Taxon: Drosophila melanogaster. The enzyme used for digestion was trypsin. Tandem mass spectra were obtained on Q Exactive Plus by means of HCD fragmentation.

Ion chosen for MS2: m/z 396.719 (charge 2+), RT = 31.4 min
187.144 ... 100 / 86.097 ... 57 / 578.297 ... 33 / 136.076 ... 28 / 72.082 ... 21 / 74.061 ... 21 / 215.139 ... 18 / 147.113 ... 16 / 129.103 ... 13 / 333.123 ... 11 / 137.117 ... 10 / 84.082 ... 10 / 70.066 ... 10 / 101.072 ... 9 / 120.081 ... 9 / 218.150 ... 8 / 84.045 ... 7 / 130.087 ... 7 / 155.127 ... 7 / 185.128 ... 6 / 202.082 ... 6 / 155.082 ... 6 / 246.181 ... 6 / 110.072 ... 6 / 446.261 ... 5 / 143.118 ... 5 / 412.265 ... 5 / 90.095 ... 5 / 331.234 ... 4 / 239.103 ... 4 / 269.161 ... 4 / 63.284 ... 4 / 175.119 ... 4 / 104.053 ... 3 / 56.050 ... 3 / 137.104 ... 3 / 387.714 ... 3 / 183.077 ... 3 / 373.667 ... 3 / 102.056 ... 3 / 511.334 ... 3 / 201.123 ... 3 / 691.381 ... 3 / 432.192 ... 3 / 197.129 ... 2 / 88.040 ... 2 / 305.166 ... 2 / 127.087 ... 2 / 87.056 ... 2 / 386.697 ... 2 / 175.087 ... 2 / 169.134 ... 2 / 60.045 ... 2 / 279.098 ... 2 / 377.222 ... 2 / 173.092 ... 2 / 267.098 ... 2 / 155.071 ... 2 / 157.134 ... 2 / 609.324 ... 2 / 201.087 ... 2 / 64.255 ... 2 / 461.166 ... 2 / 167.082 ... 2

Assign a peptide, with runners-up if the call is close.
TLSNMVK
Conf.: fairly high, 95%

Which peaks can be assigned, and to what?
y1 (147.11), y2 (246.18), y3 (377.22), y5 (578.30), y6 (691.38), b2 (215.14), y1-H2O (129.10), y1-NH3 (130.09), b2-H2O (197.13), a1 (74.06), a2 (187.14), prec-H2O 2+ (387.71), int. LS (201.12), int. SN (202.08), int. SNM (333.12), int. SNMV (432.19), immonium S (60.05), immonium V (72.08), immonium K-NH3 (84.08), immonium L/I (86.10), immonium N (87.06), immonium M (104.05)